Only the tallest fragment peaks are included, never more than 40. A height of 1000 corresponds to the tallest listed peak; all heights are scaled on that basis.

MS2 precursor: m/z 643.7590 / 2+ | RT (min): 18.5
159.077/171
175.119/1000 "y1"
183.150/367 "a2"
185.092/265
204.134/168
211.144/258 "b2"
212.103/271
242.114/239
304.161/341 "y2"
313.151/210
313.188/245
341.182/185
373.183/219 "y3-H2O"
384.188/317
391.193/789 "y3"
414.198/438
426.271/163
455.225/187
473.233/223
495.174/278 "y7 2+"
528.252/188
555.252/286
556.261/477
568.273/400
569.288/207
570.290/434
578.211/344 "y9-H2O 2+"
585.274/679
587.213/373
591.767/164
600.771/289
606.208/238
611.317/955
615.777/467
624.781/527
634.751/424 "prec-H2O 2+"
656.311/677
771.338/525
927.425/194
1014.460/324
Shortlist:
  LPSC(cam)RS(ph)DSER (0.50)
  LPS(ph)C(cam)RSDSER (0.35)
  LPSC(cam)RSDS(ph)ER (0.05)
Protein's organism: Bos taurus
Neutral mass: 1285.503 Da

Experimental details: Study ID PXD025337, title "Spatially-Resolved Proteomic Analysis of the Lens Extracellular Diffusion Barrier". Taxon: Bos taurus. The sample: material: lens cortex (laser capture microdissected). The digesting enzyme was trypsin. Run on Q Exactive Plus, fragmented with HCD.